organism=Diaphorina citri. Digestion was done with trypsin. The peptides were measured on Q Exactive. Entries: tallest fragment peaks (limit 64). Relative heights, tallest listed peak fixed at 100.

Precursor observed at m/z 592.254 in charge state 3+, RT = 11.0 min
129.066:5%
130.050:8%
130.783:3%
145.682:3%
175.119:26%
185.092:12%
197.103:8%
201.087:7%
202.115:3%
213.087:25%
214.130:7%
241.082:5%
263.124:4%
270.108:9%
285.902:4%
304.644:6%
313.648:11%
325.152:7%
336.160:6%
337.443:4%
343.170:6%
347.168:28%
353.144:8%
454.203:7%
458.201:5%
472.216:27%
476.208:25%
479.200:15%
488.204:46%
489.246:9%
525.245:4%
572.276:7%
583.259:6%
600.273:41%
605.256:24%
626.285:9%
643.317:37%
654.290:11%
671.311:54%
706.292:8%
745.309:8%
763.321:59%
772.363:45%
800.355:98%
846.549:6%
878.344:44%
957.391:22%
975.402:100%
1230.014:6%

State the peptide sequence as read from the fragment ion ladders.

Precursor m/z 592.254 at 3+ works out to 1773.740 Da neutral mass.

y series, C-terminal end first, starting from the mass of water plus a proton (19.018):
y1 175.119: +156.101 = R
y3 347.168: +172.049 = a gap that may be D + G (this step gives no order)
y4 476.208: +129.040 = E
y5 605.256: +129.048 = E
y6 706.292: +101.036 = T
y7 763.321: +57.029 = G
y8 878.344: +115.023 = D
y9 975.402: +97.058 = P
Remaining mass between the last y ion and MH+: 799.35 = a gap that this step does not resolve

In the b series, reading runs from the N-terminus and begins at a proton (1.007):
b2 214.130: +213.123 = a gap that may be G + R, or N + V (this step gives no order)
b3 343.170: +129.040 = E
b4 472.216: +129.046 = E
b5 600.273: +128.057 = Q
b6 671.311: +71.038 = A
b7 800.355: +129.044 = E

Result: (213.123 Da)EEQAEPDGTEE(172.049 Da)R, incomplete where a mass is shown.

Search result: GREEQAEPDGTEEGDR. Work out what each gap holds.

GR accounts for the 213.123 gap (calc. 213.123).
GD accounts for the 172.049 gap (calc. 172.048).
The whole peptide comes to 1773.740 Da, against 1773.740 measured.

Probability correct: 99%
Fragment ions:
175.119: y1 +R
347.168: y3 +GD
476.208: y4 +E
605.256: y5 +E
706.292: y6 +T
763.321: y7 +G
878.344: y8 +D
975.402: y9 +P
488.204: y9++
214.130: b2 +GR
343.170: b3 +E
472.216: b4 +E
600.273: b5 +Q
671.311: b6 +A
336.160: b6++
800.355: b7 +E
458.201: y4-H2O
745.309: y7-H2O
957.391: y9-H2O
479.200: y9-H2O++
197.103: b2-NH3
454.203: b4-H2O
654.290: b6-NH3
572.276: a5
643.317: a6
772.363: a7
185.092: int PD-CO
201.087: int AE
213.087: int PD
270.108: int PDG